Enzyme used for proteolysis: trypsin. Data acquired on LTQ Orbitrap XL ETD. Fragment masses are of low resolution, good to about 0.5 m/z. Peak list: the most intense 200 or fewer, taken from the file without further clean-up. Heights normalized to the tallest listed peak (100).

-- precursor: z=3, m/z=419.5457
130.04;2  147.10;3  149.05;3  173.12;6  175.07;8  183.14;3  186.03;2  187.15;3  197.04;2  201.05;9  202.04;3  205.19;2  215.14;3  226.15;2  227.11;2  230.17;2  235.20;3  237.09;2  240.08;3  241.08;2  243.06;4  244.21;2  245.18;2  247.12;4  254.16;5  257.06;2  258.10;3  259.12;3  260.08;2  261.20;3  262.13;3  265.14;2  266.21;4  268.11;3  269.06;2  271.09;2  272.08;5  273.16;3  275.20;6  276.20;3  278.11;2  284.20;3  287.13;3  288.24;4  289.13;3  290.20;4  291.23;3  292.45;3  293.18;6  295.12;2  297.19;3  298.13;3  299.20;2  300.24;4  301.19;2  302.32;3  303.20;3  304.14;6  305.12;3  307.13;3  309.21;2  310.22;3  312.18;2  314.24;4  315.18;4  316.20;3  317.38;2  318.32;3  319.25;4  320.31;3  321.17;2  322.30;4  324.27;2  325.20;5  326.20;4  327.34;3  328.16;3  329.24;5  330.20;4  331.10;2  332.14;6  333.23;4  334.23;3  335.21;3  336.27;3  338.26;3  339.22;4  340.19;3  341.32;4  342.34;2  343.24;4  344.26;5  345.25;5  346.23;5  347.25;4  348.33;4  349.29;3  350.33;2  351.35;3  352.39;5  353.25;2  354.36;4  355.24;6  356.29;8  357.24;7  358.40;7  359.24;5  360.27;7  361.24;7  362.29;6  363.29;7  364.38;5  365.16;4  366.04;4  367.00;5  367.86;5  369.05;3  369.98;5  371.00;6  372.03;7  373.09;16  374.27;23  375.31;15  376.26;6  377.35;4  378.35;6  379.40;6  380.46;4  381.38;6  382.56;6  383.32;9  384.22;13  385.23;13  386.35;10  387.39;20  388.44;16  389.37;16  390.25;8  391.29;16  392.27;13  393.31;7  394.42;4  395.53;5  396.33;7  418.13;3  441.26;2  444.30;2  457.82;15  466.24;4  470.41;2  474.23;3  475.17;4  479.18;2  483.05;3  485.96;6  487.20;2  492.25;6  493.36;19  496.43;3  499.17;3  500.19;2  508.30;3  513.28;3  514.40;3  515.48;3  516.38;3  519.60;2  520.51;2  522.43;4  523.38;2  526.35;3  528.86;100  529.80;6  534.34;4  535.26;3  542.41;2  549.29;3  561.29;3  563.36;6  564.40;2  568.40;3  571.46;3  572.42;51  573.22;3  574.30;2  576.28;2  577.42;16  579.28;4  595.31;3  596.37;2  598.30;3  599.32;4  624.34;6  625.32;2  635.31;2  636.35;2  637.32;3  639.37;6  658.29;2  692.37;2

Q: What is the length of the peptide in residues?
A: Residue count: 12.

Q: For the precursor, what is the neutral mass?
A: 1255.615 Da; that is (m/z − 1.00728) times 3.

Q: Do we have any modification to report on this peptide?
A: No, nothing to report.

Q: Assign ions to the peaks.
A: 457.82 y8^2+, 493.36 y9^2+, 528.86 y10^2+, 572.42 y11^2+, 201.05 b2

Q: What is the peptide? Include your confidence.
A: LSAAVSEASHER 0.98